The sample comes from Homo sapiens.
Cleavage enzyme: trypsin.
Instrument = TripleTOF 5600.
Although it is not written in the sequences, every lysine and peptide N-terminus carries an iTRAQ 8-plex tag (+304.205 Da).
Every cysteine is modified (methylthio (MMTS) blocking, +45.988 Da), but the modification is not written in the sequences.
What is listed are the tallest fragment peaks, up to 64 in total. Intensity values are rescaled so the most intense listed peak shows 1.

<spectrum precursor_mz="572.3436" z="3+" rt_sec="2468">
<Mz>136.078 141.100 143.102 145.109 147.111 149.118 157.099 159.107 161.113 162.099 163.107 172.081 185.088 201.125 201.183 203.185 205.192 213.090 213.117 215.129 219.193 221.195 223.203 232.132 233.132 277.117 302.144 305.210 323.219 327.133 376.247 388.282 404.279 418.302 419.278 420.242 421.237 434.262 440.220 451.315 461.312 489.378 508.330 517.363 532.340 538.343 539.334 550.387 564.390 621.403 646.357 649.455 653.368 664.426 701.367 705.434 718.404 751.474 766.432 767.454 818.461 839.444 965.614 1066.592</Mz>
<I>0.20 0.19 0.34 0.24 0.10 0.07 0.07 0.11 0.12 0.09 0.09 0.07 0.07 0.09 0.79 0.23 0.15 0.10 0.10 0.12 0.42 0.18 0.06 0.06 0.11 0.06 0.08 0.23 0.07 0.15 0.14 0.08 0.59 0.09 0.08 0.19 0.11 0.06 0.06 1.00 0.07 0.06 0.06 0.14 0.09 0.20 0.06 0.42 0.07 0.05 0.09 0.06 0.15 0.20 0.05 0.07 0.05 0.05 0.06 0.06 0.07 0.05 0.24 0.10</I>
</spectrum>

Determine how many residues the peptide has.
Residue count: 11.

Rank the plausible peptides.
VLFSSNGGVVK
Match probability: 90%

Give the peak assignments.
305.21: intact tag | 404.28: b1 | 451.32: y1 | 489.38: a2 | 517.36: b2 | 550.39: y2 | 649.46: y3 | 664.43: b3 | 751.47: b4 | 1066.59: b8